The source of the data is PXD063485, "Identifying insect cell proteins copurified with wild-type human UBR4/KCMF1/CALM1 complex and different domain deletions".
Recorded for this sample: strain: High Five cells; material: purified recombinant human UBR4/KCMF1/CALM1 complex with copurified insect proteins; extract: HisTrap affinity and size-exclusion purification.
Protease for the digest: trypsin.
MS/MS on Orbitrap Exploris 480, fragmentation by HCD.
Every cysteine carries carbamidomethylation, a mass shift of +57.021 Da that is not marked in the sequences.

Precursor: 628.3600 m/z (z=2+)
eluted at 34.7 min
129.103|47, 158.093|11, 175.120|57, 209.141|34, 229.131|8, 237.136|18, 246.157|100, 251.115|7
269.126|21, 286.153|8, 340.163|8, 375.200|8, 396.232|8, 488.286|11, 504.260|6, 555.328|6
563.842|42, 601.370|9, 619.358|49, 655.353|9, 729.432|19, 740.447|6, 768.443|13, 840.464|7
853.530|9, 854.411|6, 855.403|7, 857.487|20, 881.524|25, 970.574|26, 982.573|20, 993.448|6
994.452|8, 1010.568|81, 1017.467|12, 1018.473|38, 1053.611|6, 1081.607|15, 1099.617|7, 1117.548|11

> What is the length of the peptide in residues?
Residue count: 10.

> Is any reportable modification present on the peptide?
No, none to report.

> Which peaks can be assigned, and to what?
  175.12 y_1
  246.16 y_2
  375.20 y_3
  488.29 y_4
  601.37 y_5
  729.43 y_6
  857.49 y_7
  970.57 y_8
  563.84 y_9 2+
  286.15 b_2
  655.35 b_5
  768.44 b_6
  881.52 b_7
  1010.57 b_8
  1081.61 b_9
  158.09 y_1-NH3
  229.13 y_2-NH3
  840.46 y_7-NH3
  555.33 y_9-NH3 2+
  269.13 b_2-NH3
  740.45 a_6
  853.53 a_7
  982.57 a_8
  1053.61 a_9
  619.36 prec-H2O 2+

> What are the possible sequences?
ERIQQLIEAR, probability 99%